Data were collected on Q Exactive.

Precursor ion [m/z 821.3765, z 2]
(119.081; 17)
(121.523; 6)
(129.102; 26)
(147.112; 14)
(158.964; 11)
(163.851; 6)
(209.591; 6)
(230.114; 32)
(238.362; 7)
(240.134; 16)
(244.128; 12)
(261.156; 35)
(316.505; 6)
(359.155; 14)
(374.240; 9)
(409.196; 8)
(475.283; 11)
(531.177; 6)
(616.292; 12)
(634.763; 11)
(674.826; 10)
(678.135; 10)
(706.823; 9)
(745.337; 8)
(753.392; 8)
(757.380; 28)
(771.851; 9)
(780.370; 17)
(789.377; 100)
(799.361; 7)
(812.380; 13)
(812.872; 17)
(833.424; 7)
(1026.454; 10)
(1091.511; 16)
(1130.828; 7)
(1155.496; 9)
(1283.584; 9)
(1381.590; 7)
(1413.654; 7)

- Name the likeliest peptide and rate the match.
  - TQEKEEM[Oxidation]M[Oxidation]QTLNK (0.99)

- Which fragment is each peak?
  129.10 -> y1-H2O; 147.11 -> y1; 230.11 -> b2; 244.13 -> y2-NH3; 261.16 -> y2; 359.16 -> b3; 374.24 -> y3; 475.28 -> y4; 616.29 -> b5; 634.76 -> b10²⁺; 674.83 -> y11-CH4SO²⁺; 706.82 -> y11²⁺; 745.34 -> b6; 789.38 -> precursor-CH4SO²⁺; 812.38 -> precursor-H2O²⁺; 812.87 -> precursor-NH3²⁺; 833.42 -> y7-CH4SO; 1026.45 -> y8; 1091.51 -> y9-CH4SO; 1155.50 -> y9; 1283.58 -> y10; 1381.59 -> b11

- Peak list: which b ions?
  b2, b3, b5, b6, b10 and b11.

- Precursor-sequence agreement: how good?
  The m/z should be 821.3766 in theory, so the error is -0.1 ppm.

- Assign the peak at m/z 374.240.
  Peak at m/z 374.240, assigned y3: the last 3 residues (LNK), charge 1+.